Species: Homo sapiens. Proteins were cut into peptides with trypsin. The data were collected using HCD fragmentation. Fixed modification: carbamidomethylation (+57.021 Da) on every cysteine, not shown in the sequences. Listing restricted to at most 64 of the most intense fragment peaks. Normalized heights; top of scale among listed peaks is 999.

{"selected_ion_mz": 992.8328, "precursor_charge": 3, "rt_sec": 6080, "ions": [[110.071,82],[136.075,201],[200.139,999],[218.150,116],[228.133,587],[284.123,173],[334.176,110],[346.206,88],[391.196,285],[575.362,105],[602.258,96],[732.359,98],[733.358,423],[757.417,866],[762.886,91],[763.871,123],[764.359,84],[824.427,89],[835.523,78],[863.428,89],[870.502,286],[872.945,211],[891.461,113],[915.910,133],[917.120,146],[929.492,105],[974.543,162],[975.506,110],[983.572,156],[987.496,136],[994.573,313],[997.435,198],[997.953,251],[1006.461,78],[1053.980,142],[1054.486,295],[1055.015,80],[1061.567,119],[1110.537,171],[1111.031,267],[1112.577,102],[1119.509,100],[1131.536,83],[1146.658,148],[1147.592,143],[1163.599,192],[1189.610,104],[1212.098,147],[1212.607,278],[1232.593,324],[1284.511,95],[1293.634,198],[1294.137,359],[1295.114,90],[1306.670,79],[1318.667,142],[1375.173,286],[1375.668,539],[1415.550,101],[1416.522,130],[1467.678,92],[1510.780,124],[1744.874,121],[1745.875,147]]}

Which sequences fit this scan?
  NIYYEADHILPHGFCYIIPSNLQAK (confident)

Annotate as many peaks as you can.
110.071 [imm. H]; 136.075 [imm. Y]; 200.139 [a2]; 218.150 [y2]; 228.133 [b2]; 346.206 [y3]; 391.196 [b3]; 757.417 [y7]; 824.427 [y14 2+]; 870.502 [y8]; 872.945 [y15 2+]; 915.910 [b15 2+]; 917.120 [y23 3+]; 929.492 [y16 2+]; 983.572 [y9]; 997.435 [b16 2+]; 1053.980 [b17 2+]; 1054.486 [b17 2+ M+1]; 1110.537 [b18 2+]; 1111.031 [b18 2+ M+1]; 1119.509 [b9]; 1146.658 [y10]; 1147.592 [y20 2+]; 1212.098 [y21 2+]; 1212.607 [y21 2+ M+1]; 1232.593 [b10]; 1293.634 [y22 2+]; 1294.137 [y22 2+ M+1]; 1306.670 [y11]; 1375.173 [y23 2+]; 1375.668 [y23 2+ M+1]; 1510.780 [y13]; 1744.874 [y15]; 1745.875 [y15 M+1]